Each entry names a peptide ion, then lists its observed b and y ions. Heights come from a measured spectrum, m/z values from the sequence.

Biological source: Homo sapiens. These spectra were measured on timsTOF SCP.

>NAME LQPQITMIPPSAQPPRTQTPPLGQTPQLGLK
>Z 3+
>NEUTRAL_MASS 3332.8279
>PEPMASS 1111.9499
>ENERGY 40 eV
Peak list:
	339.203;50 [b3]
	467.261;38 [b4]
	580.345;71 [b5]
	655.414;5 [y6]
	681.393;39 [b6]
	812.433;100 [b7]
	925.518;44 [b8]
	1205.166;39 [y23++]
//

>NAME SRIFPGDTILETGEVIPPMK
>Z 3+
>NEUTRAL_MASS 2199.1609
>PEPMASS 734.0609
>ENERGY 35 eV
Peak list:
	375.206;53 [y3]
	437.725;38 [b8++]
	472.259;59 [y4]
	486.265;77 [y9++]
	494.267;100 [b9++]
	504.293;79 [b4]
	550.809;60 [b10++]
	585.343;63 [y5]
	615.330;97 [b11++]
	684.411;41 [y6]
	808.420;96 [b15++]
	813.454;41 [y7]
	870.475;42 [y8]
	874.442;23 [b8]
	987.526;59 [b9]
//

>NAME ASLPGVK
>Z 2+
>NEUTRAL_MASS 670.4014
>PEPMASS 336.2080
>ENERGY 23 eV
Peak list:
	246.181;56 [y2]
	272.160;63 [b3]
	303.203;40 [y3]
	400.255;100 [y4]
	513.340;43 [y5]
	600.372;58 [y6]
//

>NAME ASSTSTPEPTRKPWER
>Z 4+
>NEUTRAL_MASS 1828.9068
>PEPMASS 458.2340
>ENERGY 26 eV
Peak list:
	436.248;40 [y6++]
	486.772;51 [y7++]
	490.241;35 [y3]
	535.299;46 [y8++]
	587.294;10 [y4]
	599.820;27 [y9++]
	648.346;50 [y10++]
	698.870;7 [y11++]
	715.389;34 [y5]
	742.386;100 [y12++]
	792.910;43 [y13++]
//

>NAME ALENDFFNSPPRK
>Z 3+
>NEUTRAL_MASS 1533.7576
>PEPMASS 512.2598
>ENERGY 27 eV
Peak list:
	496.769;100 [y8++]
	497.319;93 [y4]
	554.283;84 [y9++]
	584.352;97 [y5]
	611.304;28 [y10++]
	675.826;97 [y11++]
	698.394;67 [y6]
	845.463;20 [y7]
//

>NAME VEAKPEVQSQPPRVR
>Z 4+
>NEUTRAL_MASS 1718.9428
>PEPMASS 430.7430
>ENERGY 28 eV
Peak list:
	274.187;9 [y2]
	312.701;12 [y5++]
	376.730;11 [y6++]
	420.246;11 [y7++]
	428.250;5 [b4]
	430.288;10 [y3]
	484.275;19 [y8++]
	525.303;5 [b5]
	527.341;14 [y4]
	533.809;47 [y9++]
	598.331;32 [y10++]
	624.394;32 [y5]
	646.857;100 [y11++]
	654.346;9 [b6]
	710.905;7 [y12++]
	746.423;2 [y13++]
	752.453;7 [y6]
	753.414;13 [b7]
	839.485;11 [y7]
	967.543;5 [y8]
	1066.612;1 [y9]
	1195.654;3 [y10]
//

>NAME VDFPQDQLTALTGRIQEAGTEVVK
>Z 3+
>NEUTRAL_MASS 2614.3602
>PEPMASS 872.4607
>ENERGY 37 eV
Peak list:
	362.171;7 [b3]
	459.224;63 [b4]
	575.340;55 [y5]
	587.282;49 [b5]
	643.857;37 [y12++]
	694.381;57 [y13++]
	750.923;40 [y14++]
	786.441;64 [y15++]
	830.368;42 [b7]
	836.965;29 [y16++]
	943.452;46 [b8]
	960.500;48 [y9]
	1015.050;100 [y19++]
	1127.605;43 [y21++]
//

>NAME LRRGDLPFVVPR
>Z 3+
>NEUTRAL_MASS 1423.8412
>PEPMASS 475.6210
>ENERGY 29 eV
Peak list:
	272.172;79 [y2]
	299.675;100 [b5++]
	356.217;77 [b6++]
	371.240;55 [y3]
	470.309;65 [y4]
	478.277;75 [b8++]
	527.811;59 [b9++]
	577.346;97 [b10++]
	598.342;60 [b5]
	617.377;87 [y5]
	714.430;13 [y6]
	827.514;38 [y7]
//

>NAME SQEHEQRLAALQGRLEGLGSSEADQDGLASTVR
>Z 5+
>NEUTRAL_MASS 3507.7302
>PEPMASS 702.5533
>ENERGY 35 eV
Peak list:
	462.267;77 [y4]
	533.304;76 [y5]
	566.783;81 [y11++]
	646.388;49 [y6]
	696.355;93 [b12++]
	703.410;55 [y7]
	818.437;100 [y8]
	1348.634;41 [y13]
//

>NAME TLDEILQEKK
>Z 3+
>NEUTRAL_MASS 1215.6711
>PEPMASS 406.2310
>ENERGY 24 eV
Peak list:
	330.166;81 [b3]
	379.742;78 [y6++]
	404.250;62 [y3]
	444.263;79 [y7++]
	501.777;100 [y8++]
	532.309;55 [y4]
	558.319;90 [y9++]
	645.393;81 [y5]
	758.477;32 [y6]
	1002.547;24 [y8]
//

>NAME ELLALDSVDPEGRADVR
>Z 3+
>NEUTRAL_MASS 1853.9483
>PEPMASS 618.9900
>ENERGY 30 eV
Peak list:
	243.134;41 [b2]
	274.187;86 [y2]
	356.218;69 [b3]
	401.712;6 [y7++]
	427.255;74 [b4]
	450.238;72 [y8++]
	540.339;32 [b5]
	557.286;47 [y10++]
	600.802;60 [y11++]
	658.315;74 [y12++]
	714.857;100 [y13++]
	742.398;24 [b7]
	750.376;56 [y14++]
	791.391;38 [b15++]
	806.918;74 [y15++]
	841.467;49 [b8]
	899.469;40 [y8]
//

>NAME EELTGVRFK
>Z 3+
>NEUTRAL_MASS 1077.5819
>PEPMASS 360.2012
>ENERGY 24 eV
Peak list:
	303.690;99 [y5++]
	450.282;100 [y3]
	549.351;42 [y4]
	606.372;57 [y5]
	707.420;58 [y6]
//

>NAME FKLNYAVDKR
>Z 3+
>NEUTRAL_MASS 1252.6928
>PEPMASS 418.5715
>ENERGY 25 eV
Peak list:
	303.214;94 [y2]
	376.208;100 [y6++]
	503.298;52 [b4]
	517.309;45 [y4]
	588.346;66 [y5]
	751.410;42 [y6]
	865.453;36 [y7]
//

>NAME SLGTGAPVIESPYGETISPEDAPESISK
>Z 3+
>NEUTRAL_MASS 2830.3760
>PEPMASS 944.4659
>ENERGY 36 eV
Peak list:
	234.145;58 [y2]
	347.229;100 [y3]
	359.193;21 [b4]
	487.251;35 [b6]
	488.235;59 [y9++]
	536.761;81 [y10++]
	563.304;42 [y5]
	580.278;66 [y11++]
	584.304;17 [b7]
	636.820;36 [y12++]
	660.356;76 [y6]
	683.372;69 [b8]
	687.343;68 [y13++]
	731.393;55 [y7]
	780.375;70 [y15++]
	796.456;37 [b9]
	846.420;38 [y8]
	925.499;13 [b10]
	953.949;39 [y18++]
	975.463;55 [y9]
	1012.531;36 [b11]
	1018.471;70 [y19++]
	1072.516;27 [y10]
	1159.548;36 [y11]
	1173.073;44 [y22++]
	1272.647;32 [b13]
	1458.711;36 [b15]
//